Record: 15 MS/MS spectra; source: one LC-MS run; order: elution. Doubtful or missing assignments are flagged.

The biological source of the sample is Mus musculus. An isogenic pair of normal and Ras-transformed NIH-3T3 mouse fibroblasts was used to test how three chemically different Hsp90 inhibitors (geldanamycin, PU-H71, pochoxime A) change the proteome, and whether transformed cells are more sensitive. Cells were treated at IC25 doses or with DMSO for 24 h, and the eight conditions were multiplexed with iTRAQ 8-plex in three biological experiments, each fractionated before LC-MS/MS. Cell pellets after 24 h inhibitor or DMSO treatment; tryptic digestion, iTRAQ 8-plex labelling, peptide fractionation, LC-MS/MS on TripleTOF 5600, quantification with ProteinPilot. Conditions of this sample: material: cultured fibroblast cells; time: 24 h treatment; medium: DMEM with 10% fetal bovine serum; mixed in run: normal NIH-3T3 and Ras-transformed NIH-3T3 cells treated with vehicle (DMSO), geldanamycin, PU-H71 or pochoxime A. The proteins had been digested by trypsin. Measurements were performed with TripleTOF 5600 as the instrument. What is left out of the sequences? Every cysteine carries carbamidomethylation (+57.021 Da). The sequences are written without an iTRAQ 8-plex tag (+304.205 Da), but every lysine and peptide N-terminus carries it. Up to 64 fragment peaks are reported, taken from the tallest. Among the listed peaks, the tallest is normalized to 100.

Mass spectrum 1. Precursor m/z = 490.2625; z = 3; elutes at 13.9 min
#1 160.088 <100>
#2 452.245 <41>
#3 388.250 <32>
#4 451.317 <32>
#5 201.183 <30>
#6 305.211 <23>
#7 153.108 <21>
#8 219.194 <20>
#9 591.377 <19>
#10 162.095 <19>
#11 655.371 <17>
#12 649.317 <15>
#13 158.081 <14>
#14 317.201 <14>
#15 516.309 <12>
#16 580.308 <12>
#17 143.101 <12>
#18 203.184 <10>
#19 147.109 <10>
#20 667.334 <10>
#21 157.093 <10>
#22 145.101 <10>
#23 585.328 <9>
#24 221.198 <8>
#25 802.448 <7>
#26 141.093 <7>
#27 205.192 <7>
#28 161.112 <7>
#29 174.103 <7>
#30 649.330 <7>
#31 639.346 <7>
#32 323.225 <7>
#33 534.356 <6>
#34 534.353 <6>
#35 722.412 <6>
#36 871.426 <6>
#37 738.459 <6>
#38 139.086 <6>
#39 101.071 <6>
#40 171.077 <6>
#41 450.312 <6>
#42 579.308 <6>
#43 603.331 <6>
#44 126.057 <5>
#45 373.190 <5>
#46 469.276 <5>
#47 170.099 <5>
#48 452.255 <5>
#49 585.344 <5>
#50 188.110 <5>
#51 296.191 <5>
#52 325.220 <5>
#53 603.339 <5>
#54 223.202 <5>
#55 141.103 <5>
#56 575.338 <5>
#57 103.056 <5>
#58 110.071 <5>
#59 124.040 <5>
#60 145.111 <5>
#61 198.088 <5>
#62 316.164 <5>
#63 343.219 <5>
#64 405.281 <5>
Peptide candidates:
1) M[+15.9949]QSFGM[+15.9949]K - 0.99
Labelled peaks:
m/z 101.071: immonium Q
m/z 305.211: intact tag
m/z 451.317: y1
m/z 452.245: b1
m/z 516.309: b2-CH4SO
m/z 534.353: y2-CH4SO
m/z 580.308: b2
m/z 591.377: y3-CH4SO
m/z 603.339: b3-CH4SO
m/z 639.346: a3
m/z 649.330: b3-H2O
m/z 655.371: y3
m/z 667.334: b3
m/z 802.448: y4
m/z 871.426: b5

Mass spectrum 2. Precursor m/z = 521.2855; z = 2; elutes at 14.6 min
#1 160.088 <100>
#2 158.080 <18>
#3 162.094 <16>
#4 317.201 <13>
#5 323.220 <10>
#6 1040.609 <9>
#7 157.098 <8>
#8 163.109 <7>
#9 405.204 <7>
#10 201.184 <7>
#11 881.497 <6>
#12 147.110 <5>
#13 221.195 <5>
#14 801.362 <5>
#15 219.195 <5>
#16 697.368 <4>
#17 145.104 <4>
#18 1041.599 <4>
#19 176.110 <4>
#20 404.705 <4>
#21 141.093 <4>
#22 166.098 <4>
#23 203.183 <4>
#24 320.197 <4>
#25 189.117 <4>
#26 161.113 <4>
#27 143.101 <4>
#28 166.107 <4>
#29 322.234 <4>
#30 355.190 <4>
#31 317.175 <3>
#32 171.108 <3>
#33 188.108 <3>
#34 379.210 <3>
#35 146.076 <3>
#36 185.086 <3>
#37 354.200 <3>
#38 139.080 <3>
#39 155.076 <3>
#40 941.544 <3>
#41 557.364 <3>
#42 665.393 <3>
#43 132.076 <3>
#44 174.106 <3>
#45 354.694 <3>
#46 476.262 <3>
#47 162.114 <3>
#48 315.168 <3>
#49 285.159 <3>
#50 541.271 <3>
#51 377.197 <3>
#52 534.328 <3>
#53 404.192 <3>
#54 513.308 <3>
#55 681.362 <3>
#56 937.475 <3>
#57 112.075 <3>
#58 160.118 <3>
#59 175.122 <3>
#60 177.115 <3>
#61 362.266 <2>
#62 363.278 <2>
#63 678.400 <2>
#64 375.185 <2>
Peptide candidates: no peptide assigned

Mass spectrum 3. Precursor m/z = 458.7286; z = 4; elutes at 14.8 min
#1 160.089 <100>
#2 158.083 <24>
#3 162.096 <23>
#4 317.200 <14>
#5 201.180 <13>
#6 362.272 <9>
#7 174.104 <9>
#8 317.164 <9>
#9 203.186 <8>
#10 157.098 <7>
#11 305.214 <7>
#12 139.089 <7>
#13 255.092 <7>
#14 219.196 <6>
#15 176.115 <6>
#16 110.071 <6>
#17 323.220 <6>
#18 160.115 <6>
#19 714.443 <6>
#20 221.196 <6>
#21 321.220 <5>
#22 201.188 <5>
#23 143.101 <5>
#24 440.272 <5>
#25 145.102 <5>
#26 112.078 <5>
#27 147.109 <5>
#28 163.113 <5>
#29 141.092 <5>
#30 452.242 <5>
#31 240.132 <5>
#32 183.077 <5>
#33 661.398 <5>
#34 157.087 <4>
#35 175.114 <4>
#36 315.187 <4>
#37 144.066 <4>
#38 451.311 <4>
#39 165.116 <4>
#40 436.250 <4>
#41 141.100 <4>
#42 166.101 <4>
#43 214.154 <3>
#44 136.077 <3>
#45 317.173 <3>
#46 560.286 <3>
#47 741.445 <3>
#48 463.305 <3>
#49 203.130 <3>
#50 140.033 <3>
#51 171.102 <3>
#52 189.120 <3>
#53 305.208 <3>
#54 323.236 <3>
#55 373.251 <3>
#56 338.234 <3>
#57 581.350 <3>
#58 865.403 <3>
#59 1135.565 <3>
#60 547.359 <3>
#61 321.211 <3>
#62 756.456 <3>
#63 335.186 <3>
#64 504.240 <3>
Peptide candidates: not identified

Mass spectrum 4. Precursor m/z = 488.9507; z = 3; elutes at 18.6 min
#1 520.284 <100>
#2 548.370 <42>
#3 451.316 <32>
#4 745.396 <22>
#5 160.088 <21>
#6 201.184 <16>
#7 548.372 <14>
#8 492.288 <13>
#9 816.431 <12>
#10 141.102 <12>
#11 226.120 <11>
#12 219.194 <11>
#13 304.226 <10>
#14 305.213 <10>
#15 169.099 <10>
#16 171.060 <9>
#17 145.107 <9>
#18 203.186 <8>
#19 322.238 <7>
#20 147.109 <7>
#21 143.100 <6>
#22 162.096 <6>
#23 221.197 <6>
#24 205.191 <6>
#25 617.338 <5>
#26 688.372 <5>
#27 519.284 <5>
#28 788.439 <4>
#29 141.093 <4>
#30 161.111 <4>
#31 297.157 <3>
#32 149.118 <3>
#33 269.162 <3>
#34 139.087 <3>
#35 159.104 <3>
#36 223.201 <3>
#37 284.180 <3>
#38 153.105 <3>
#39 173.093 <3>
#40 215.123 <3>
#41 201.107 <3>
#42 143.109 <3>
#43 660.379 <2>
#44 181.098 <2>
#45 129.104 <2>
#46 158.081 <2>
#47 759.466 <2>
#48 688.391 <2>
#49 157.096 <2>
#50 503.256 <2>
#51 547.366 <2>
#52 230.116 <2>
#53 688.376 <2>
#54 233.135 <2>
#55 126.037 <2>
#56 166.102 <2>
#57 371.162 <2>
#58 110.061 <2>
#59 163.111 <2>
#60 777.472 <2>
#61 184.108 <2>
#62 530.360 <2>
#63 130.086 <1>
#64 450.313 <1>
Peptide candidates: not identified

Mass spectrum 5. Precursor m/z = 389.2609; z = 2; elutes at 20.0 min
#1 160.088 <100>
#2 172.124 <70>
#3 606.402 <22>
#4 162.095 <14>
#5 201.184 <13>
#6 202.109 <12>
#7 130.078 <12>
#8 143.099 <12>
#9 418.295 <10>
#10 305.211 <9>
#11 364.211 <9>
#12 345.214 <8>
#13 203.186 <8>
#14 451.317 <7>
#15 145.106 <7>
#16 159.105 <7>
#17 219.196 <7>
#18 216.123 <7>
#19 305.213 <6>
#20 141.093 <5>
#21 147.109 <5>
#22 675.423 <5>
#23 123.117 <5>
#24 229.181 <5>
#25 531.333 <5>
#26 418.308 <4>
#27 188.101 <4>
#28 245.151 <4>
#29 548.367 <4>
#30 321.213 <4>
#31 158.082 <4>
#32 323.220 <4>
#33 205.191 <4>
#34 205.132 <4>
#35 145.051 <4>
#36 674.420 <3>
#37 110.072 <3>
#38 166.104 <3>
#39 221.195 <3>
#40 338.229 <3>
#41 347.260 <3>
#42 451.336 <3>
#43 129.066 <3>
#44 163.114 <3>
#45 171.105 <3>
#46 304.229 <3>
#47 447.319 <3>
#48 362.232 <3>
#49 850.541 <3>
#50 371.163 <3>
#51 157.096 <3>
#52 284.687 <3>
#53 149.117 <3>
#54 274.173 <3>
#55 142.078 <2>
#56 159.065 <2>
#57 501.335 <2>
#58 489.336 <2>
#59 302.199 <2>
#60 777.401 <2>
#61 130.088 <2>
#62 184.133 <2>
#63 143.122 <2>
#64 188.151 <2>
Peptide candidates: not identified

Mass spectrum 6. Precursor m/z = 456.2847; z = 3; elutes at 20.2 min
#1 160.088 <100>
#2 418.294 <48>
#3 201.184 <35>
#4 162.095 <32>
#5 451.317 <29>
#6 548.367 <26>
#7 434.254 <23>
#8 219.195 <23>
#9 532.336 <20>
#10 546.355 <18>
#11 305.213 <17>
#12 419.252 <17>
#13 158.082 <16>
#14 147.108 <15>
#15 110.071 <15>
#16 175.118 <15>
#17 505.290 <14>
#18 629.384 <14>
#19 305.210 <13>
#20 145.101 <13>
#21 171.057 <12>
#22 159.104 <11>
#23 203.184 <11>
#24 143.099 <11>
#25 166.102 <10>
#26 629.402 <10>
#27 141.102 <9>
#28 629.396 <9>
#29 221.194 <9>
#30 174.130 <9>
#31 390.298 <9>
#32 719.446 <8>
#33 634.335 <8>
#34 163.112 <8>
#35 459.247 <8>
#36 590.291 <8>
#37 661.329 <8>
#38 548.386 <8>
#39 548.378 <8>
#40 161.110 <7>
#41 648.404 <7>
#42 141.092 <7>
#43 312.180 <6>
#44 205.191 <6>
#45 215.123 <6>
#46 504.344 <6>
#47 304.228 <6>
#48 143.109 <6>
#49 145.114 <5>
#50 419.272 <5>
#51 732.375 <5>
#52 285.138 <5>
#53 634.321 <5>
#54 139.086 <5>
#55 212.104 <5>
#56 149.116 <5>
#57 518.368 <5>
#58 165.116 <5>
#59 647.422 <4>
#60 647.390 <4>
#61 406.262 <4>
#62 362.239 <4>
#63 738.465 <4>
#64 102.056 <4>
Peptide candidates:
1) NLPLSSK - 0.35
Labelled peaks:
m/z 305.213: intact tag
m/z 419.252: b1
m/z 451.317: y1
m/z 504.344: a2
m/z 532.336: b2
m/z 629.396: b3
m/z 738.465: y4

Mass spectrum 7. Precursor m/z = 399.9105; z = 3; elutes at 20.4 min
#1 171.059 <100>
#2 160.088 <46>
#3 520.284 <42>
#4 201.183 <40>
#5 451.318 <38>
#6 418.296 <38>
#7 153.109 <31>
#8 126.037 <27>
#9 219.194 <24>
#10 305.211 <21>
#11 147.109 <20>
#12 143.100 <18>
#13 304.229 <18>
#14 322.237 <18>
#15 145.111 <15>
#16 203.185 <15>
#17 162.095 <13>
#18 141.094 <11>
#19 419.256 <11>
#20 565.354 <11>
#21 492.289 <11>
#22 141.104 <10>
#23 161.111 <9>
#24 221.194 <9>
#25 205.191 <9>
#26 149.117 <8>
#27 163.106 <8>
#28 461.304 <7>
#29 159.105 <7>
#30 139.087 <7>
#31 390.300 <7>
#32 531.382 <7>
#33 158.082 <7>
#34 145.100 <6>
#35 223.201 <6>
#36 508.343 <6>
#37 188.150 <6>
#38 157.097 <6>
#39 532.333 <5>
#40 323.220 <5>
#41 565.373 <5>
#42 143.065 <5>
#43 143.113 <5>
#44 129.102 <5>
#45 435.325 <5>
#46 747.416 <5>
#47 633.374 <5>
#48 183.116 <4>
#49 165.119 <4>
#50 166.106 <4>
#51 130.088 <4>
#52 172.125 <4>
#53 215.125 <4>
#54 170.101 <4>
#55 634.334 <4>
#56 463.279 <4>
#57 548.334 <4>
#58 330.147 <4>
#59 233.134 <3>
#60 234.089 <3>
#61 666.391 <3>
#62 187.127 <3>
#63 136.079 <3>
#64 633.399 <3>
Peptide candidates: not identified

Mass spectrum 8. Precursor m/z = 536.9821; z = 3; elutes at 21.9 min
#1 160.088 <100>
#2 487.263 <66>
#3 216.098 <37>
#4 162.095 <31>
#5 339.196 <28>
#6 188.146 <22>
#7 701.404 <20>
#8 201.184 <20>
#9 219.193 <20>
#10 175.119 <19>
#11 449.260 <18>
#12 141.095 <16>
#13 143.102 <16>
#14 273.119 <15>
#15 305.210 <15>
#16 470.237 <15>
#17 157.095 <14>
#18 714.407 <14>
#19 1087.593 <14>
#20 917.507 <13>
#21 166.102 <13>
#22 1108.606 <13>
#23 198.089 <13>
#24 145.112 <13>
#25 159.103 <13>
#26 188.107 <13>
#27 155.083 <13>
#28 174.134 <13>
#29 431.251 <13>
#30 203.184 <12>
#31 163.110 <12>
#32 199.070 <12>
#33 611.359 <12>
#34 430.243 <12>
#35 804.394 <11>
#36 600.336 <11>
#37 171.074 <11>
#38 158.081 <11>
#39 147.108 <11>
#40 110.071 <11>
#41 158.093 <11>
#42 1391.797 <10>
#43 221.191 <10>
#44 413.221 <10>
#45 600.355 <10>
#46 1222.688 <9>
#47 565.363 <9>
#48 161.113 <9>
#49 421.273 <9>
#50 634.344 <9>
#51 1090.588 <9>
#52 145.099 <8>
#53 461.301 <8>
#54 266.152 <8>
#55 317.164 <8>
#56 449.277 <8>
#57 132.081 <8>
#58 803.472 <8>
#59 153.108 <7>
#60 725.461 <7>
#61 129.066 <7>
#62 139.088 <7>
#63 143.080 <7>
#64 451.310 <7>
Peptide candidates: unidentified

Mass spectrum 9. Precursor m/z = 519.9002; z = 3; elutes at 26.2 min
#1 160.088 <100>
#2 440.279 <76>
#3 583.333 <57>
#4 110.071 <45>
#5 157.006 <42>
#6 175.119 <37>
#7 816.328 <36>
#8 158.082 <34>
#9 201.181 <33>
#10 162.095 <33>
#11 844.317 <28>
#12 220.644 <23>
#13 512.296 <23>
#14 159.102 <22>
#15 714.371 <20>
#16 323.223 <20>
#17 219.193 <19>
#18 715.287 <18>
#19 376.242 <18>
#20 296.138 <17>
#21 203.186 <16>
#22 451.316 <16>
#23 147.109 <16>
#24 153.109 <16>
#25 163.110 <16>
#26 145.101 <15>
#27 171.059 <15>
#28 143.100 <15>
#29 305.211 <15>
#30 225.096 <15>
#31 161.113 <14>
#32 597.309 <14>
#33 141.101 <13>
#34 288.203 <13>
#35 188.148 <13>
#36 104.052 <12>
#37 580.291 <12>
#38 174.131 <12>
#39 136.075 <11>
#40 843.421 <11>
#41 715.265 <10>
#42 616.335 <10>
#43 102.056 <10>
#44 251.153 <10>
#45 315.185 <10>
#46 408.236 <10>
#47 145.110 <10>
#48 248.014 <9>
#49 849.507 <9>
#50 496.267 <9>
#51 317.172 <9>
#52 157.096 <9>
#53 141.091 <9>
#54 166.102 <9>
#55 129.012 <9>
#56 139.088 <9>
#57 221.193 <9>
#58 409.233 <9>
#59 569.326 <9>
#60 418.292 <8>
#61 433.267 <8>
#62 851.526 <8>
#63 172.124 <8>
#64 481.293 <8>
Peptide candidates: unassigned

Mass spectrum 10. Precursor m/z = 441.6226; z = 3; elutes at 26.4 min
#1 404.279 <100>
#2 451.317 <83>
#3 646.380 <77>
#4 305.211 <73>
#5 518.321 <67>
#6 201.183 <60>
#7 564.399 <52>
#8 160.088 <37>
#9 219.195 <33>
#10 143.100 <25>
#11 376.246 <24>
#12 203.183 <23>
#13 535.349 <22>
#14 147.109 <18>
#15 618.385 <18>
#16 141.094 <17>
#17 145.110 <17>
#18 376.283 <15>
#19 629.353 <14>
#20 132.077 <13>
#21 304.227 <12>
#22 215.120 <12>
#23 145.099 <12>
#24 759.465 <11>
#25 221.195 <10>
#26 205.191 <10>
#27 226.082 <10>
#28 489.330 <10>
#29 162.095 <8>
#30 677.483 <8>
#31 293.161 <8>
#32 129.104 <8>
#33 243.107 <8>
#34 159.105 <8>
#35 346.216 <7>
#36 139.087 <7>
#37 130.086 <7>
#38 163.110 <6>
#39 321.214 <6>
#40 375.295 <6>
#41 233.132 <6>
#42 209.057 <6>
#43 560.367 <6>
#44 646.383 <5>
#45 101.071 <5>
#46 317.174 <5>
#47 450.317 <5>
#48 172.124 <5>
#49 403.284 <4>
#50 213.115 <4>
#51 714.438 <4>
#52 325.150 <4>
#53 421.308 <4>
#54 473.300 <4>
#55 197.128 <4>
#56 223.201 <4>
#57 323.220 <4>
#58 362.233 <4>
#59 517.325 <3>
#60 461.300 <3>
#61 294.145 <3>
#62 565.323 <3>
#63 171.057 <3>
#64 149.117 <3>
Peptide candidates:
1) ALAQAIK - 0.55
Labelled peaks:
m/z 101.071: immonium Q
m/z 305.211: intact tag
m/z 376.246: b1
m/z 451.317: y1
m/z 489.330: b2
m/z 560.367: b3
m/z 564.399: y2
m/z 759.465: b5

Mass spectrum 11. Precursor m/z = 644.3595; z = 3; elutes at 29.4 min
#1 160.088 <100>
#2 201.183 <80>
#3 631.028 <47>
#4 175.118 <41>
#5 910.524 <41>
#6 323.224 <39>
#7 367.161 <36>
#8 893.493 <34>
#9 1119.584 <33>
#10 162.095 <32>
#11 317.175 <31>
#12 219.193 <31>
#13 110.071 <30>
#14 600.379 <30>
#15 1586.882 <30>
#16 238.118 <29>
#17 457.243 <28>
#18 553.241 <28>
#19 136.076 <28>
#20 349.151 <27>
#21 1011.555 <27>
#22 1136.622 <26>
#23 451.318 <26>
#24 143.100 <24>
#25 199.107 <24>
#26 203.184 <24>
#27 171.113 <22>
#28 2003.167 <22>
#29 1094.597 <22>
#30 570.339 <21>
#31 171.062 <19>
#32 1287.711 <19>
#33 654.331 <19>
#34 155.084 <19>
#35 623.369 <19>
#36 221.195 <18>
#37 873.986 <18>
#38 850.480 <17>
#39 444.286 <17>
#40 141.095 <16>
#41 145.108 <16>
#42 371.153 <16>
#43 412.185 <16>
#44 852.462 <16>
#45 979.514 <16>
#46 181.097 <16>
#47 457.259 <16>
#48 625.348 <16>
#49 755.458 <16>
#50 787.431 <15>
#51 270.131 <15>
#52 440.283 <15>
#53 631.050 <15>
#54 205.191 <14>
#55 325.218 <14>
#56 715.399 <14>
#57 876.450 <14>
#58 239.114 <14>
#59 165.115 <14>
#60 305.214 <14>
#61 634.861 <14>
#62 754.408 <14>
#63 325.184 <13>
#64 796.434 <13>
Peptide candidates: unknown

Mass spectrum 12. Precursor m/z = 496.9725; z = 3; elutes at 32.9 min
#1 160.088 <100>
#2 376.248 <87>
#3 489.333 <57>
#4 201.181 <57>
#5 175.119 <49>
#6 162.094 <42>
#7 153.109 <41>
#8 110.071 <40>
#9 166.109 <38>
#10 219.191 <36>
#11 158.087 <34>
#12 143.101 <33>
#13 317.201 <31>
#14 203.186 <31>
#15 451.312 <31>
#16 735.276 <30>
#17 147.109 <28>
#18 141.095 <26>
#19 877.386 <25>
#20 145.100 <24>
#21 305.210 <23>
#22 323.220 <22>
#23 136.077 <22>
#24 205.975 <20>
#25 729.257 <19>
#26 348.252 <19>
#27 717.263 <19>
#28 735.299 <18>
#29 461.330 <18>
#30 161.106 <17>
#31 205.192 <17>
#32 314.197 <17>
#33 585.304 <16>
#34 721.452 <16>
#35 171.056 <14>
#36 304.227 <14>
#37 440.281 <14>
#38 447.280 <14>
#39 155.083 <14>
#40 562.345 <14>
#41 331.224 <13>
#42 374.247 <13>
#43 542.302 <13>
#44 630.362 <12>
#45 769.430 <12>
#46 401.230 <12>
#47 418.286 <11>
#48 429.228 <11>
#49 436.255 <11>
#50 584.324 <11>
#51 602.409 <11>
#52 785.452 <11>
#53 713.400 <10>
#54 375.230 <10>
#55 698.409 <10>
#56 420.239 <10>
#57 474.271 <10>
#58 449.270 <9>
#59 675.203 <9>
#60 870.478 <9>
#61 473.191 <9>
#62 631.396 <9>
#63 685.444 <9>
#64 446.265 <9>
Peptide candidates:
1) AIITALGVDRR - 0.85
Labelled peaks:
m/z 175.119: y1
m/z 305.210: intact tag
m/z 314.197: y2-NH3
m/z 348.252: a1
m/z 376.248: b1
m/z 489.333: b2
m/z 584.324: y5-H2O
m/z 585.304: y5-NH3
m/z 769.430: y7-NH3
m/z 870.478: y8-NH3

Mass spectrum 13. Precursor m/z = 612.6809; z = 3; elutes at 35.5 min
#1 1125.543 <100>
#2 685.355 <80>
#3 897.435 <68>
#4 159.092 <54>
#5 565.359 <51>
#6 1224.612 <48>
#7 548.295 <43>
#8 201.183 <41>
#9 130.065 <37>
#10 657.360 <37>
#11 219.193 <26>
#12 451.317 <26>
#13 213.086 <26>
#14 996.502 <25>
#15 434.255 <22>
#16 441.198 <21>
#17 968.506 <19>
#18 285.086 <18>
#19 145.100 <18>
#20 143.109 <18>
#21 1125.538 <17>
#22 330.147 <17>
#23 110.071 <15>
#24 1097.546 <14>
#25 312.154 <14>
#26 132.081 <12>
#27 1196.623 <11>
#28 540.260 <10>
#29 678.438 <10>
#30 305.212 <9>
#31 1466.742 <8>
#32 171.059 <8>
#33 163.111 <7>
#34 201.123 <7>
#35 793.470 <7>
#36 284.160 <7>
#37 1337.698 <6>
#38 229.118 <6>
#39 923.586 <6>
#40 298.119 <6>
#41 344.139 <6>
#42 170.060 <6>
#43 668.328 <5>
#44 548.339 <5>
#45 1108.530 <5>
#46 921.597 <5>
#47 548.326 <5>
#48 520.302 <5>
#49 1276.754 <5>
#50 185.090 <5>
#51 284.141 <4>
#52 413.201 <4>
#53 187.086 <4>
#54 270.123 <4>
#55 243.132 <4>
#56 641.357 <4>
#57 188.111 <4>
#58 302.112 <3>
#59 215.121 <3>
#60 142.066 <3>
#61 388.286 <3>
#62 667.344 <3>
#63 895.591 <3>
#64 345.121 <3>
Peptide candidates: no peptide assigned

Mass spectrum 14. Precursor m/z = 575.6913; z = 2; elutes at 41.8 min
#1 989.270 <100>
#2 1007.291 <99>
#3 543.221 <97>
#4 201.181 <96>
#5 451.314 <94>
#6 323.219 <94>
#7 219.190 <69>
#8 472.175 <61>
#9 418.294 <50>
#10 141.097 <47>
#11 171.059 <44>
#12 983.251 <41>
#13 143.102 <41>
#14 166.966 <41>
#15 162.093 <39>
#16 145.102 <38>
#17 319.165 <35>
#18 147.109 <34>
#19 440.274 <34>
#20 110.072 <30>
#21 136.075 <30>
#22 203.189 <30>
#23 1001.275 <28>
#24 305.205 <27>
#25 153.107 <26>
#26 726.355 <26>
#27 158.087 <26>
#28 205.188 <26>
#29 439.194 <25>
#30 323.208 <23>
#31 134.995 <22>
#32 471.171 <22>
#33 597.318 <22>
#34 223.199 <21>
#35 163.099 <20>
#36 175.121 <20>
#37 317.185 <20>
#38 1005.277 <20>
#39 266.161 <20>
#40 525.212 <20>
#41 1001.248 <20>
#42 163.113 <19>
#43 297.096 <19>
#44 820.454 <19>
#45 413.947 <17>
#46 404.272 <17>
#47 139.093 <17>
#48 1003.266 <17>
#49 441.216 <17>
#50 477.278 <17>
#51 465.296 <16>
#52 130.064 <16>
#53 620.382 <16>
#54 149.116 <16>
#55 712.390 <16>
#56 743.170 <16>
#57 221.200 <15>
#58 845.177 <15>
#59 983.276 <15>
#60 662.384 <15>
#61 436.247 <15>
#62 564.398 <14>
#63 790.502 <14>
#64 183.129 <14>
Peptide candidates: unknown

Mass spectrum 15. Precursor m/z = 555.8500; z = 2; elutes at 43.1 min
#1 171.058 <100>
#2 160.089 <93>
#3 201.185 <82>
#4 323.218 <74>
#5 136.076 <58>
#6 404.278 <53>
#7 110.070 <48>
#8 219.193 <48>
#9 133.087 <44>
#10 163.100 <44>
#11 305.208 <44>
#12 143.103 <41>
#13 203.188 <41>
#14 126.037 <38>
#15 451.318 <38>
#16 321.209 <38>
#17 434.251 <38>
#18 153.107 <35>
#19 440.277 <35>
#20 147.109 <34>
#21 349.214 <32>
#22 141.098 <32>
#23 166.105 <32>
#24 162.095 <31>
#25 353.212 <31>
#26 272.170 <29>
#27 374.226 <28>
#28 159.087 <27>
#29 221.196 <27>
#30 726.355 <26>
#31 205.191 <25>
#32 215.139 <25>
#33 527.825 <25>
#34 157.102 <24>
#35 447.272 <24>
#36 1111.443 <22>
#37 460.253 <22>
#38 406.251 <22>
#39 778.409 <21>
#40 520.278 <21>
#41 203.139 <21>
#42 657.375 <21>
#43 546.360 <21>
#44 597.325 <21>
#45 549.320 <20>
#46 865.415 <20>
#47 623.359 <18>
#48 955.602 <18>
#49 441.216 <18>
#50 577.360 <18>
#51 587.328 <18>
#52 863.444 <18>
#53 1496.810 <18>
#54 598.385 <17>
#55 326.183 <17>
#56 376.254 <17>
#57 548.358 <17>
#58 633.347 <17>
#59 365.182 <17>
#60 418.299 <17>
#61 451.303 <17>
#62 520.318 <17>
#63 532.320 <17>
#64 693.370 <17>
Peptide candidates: no confident match